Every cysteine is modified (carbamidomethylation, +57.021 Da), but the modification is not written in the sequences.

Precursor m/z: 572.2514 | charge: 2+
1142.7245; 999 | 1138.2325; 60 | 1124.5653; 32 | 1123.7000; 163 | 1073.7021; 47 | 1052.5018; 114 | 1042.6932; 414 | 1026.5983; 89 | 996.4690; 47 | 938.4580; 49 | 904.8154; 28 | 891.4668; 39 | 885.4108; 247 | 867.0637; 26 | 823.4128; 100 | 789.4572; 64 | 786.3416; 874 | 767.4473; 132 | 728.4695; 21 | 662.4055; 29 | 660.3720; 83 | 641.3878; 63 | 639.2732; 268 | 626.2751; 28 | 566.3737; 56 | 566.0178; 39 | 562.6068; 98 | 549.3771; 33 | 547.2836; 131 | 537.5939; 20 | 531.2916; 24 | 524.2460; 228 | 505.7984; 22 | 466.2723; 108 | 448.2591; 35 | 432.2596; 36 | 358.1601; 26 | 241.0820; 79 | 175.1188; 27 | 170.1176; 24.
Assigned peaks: 175.1188 y1 +R, 524.2460 y4 +GYE, 639.2732 y5 +D, 786.3416 y6 +F, 885.4108 y7 +V, 358.1601 b3 +(+42.01)-SEV, 241.0820 b2-H2O
Proposed peptide: (+42.01)-SEVFDGYER [0.99]
Chemical formula: C50H70N12O19 | Calculated mass: 1142.4880 Da | Bonds covered: 5 of 8 | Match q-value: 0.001 | Observed mass: 1142.488 Da | Order taken from the database: S1-E2, G6-E8

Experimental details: The sample comes from Physcomitrium patens. Proteins were cut into peptides with trypsin. Acquired on LTQ Orbitrap Velos.